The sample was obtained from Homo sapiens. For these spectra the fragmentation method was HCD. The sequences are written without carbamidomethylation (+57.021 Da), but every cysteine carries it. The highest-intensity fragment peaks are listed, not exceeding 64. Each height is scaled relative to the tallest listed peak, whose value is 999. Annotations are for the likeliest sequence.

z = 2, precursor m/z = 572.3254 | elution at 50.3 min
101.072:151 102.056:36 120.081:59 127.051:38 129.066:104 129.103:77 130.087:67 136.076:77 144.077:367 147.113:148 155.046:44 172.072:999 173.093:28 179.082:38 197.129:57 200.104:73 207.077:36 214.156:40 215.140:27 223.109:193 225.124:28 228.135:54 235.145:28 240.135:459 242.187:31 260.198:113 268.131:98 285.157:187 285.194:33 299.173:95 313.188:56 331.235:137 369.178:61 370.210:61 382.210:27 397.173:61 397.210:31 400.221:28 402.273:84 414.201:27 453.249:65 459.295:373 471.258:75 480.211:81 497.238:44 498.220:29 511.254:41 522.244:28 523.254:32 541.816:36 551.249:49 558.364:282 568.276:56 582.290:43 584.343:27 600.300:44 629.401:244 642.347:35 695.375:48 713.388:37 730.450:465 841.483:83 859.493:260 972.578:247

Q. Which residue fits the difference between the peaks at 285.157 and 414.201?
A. Measured gap 129.044 versus residue mass 129.043: a match to glutamate (E).

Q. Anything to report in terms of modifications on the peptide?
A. Yes, as follows: carbamylation on the N-terminus.

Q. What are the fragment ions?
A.
mz,ion
101.072,Q immonium
102.056,E immonium
129.066,internal-GA
129.103,y1-H2O
130.087,y1-NH3
144.077,a1
147.113,y1
172.072,b1
173.093,internal-TA
200.104,internal-GAA
228.135,internal-AVG
242.187,y2-H2O
260.198,y2
268.131,b2-NH3
285.157,b2
299.173,internal-AVGA
313.188,internal-GAAI
331.235,y3
397.173,b3-NH3
402.273,y4
414.201,b3
459.295,y5
497.238,b4-H2O
498.220,b4-NH3
558.364,y6
568.276,b5-H2O
629.401,y7
730.450,y8
841.483,y9-H2O
859.493,y9
972.578,y10

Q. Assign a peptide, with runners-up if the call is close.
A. [Carbamyl]-QLETAVGAAIK - 99%

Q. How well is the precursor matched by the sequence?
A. Referenced to the computed m/z of 572.3220, the error is +5.9 ppm.

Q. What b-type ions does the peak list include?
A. b1, b2 and b3.